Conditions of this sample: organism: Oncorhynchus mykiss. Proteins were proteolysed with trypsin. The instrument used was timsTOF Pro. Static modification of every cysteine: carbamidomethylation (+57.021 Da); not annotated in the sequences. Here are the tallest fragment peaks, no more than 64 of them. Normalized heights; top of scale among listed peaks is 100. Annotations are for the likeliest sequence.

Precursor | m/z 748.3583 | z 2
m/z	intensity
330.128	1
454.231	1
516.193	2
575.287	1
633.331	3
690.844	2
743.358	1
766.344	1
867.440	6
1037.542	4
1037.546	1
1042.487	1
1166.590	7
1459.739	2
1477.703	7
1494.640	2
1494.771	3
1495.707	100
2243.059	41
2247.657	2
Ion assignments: 1495.707 -> p | 1166.590 -> y10 | 867.440 -> y7 | 1037.542 -> y9 | 633.331 -> y11^2 | 516.193 -> b5 | 690.844 -> y12^2 | 1042.487 -> b9 | 766.344 -> b7 | 330.128 -> b3 | 575.287 -> y10-NH3^2 | 454.231 -> y4
Best match: DDVEGIHYLYGSK, probability 99%
Modified residues: none; Molecular formula: C67H98N16O23; Monoisotopic mass: 1494.6991 Da; Intensity explained: 69%; Bonds covered: 8 of 12; Precursor neutral mass: 1494.702 Da; Order not fixed by the main ion series: Y8-L9, Y10-K13